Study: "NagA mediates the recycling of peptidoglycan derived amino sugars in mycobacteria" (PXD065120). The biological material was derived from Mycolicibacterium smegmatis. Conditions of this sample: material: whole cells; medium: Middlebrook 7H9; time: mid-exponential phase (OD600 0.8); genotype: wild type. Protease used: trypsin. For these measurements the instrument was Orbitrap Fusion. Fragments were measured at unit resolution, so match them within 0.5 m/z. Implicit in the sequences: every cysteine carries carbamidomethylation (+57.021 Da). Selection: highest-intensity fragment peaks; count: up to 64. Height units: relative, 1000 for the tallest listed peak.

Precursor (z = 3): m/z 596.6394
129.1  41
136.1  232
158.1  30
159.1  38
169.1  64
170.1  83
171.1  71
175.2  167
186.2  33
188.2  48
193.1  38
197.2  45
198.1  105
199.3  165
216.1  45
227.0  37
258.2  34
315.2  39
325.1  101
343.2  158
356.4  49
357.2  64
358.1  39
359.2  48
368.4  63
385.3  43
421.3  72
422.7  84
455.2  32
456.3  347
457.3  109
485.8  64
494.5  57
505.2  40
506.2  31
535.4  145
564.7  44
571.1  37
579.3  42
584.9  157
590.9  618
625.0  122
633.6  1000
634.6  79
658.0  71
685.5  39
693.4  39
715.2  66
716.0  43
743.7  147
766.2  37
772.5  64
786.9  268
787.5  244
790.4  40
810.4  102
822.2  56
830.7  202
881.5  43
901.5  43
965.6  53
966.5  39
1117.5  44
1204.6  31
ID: QSSGYPVVERNDAPIR [0.99]
Modified residues: none | Share of listed intensity explained: 62% | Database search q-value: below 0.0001 | Protein: Sulfurtransferase (MSMEG_1809, A0QTE3) | Position in protein: 144-159 | Species: Mycolicibacterium smegmatis | Neutral mass: 1786.896 Da | Order not fixed by the main ion series: G4-Y5, N11-D12, P14-I15
Fragment ions:
129.1  41 <?>
136.1  232 <Y immonium>
158.1  30 <y1-17>
159.1  38 <?>
169.1  64 <?>
170.1  83 <?>
171.1  71 <?>
175.2  167 <y1>
186.2  33 <?>
188.2  48 <a2>
193.1  38 <?>
197.2  45 <?>
198.1  105 <b2-18>
199.3  165 <?>
216.1  45 <b2>
227.0  37 <?>
258.2  34 <?>
315.2  39 <?>
325.1  101 <?>
343.2  158 <b4-17 or y6^2+>
356.4  49 <?>
357.2  64 <?>
358.1  39 <?>
359.2  48 <?>
368.4  63 <?>
385.3  43 <y3>
421.3  72 <y7^2+>
422.7  84 <y11^3+>
455.2  32 <?>
456.3  347 <y4>
457.3  109 <y4 isotope>
485.8  64 <y8^2+>
494.5  57 <?>
505.2  40 <b5-18>
506.2  31 <?>
535.4  145 <y9^2+>
564.7  44 <?>
571.1  37 <?>
579.3  42 <?>
584.9  157 <y10^2+>
590.9  618 <prec-18^3+>
625.0  122 <?>
633.6  1000 <y11^2+>
634.6  79 <?>
658.0  71 <?>
685.5  39 <y6>
693.4  39 <?>
715.2  66 <?>
716.0  43 <?>
743.7  147 <y13^2+>
766.2  37 <?>
772.5  64 <?>
786.9  268 <y14^2+>
787.5  244 <?>
790.4  40 <?>
810.4  102 <?>
822.2  56 <?>
830.7  202 <y15^2+>
881.5  43 <?>
901.5  43 <?>
965.6  53 <?>
966.5  39 <?>
1117.5  44 <?>
1204.6  31 <?>